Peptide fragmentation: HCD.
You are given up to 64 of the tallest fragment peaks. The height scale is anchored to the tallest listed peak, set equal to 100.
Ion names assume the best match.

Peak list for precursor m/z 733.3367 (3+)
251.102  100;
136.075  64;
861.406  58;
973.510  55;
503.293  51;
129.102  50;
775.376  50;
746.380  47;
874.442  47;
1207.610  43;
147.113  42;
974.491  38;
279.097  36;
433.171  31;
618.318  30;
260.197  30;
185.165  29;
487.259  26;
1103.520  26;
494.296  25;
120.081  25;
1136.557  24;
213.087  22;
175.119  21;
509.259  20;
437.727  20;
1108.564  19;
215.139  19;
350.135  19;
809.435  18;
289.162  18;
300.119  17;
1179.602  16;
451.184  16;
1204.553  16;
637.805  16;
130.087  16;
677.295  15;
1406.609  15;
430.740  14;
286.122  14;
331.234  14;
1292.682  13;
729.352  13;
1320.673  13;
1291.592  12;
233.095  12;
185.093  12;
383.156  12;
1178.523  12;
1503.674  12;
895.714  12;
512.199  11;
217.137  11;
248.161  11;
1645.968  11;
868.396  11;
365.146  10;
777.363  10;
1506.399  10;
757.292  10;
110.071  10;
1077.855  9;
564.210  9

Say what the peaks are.
Imm-Y 136.075; y_1 175.119; int PD-CO 185.093; int PD 213.087; int TI 215.139; int TM 233.095; a_2 251.102; b_2 279.097; y_2 289.162; int PDS 300.119; b_3 350.135; b_4-H2O 433.171; b_4 451.184; y_4 503.293; b_5-H2O 564.210; y_5 618.318; b_6-H2O 677.295; y_6-NH3 729.352; y_6 746.380; y_7 861.406; y_8 974.491

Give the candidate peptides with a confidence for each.
DYATMLPDSTEIDQDTINR
Confidence: 0.99
Close rivals: -

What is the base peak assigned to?
You are looking at a_2 at m/z 251.102, which corresponds to the first 2 residues (DY), charge 1+, minus CO.